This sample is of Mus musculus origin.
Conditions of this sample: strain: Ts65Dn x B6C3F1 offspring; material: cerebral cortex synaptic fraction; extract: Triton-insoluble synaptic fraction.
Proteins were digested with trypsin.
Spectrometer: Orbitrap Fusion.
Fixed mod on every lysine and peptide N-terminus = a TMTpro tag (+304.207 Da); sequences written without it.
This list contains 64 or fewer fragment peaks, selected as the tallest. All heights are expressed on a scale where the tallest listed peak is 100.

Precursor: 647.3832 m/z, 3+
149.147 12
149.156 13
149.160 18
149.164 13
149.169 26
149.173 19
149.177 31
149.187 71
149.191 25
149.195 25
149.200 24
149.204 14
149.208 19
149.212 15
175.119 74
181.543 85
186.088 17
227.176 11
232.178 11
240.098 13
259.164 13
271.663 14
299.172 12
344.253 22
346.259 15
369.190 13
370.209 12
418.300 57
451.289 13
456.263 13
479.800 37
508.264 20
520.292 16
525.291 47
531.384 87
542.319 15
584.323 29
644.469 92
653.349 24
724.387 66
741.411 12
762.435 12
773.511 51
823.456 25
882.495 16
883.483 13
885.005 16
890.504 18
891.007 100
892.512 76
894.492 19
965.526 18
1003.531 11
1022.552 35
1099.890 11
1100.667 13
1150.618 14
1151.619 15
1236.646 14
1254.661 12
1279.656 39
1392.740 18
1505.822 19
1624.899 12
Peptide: LLLEQGAAVAQPNRR
Confidence: near certain, 99%
Formula: C78[13C]7H147N25[15N]2O24
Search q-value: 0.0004
Order not fixed by the main ion series: G6-A7, A10-Q11, P12-R14
Matched peaks: 175.119 y1, 186.088 int. QG, 227.176 int. LL, 271.663 y4 2+, 299.172 int. VAQ, 370.209 int. AVAQ, 418.300 b1, 456.263 y8 2+, 520.292 y10 2+, 525.291 y4-NH3, 531.384 b2, 542.319 y4, 584.323 y11 2+, 644.469 b3, 653.349 y5-NH3, 724.387 y6-NH3, 741.411 y6, 773.511 b4, 823.456 y7-NH3, 894.492 y8-NH3, 965.526 y9-NH3, 1022.552 y10-NH3, 1100.667 b8, 1150.618 y11-NH3, 1151.619 y11-NH3 iso1, 1279.656 y12-NH3, 1392.740 y13-NH3, 1505.822 y14-NH3